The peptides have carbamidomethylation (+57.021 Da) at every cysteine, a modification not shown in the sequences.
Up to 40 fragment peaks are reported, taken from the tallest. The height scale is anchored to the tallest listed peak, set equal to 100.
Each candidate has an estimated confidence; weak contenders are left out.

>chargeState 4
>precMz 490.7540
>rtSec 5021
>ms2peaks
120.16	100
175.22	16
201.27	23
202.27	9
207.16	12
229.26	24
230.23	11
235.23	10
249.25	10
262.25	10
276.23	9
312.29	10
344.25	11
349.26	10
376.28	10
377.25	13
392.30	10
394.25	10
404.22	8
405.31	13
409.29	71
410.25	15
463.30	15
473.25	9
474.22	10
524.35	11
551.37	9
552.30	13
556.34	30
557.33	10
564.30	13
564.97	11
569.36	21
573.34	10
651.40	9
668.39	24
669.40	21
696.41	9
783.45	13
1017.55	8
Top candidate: QHVGFVFQSFNLFPHR [near certain, 99%]
PTMs: none
Monoisotopic mass: 1958.9904 Da
Error: -1.8 ppm
Explained intensity: 69%
Cleavages seen: 10 of 15
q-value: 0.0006
Measured neutral mass: 1958.987 Da
Residues whose order the peaks leave open: Q1-F5, S9-F10
Peak assignments: F immonium 120.16, y1 175.22, y2 312.29, y6(2+) or y3-17 392.30, a4 394.25, b4-18 404.22, b4-17 405.31, y3 409.29, y3 isotope 410.25, b8-18(2+) 463.30, b5-18 551.37, b5-17 552.30, y4 556.34, y4 isotope 557.33, y9-18(2+) 564.30, b5 569.36, y9(2+) 573.34, b6-17 or y5-18 651.40, b6 668.39, y5 669.40, y11(2+) 696.41, y6 783.45, y8 1017.55

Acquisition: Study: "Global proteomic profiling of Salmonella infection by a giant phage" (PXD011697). The sample: organism: Salmonella enterica serovar Typhimurium; material: cells; medium: M9CA medium with glucose. Proteolysis: trypsin. The data come from Orbitrap Fusion Lumos. Fragments were measured at unit resolution, so match them within 0.5 m/z.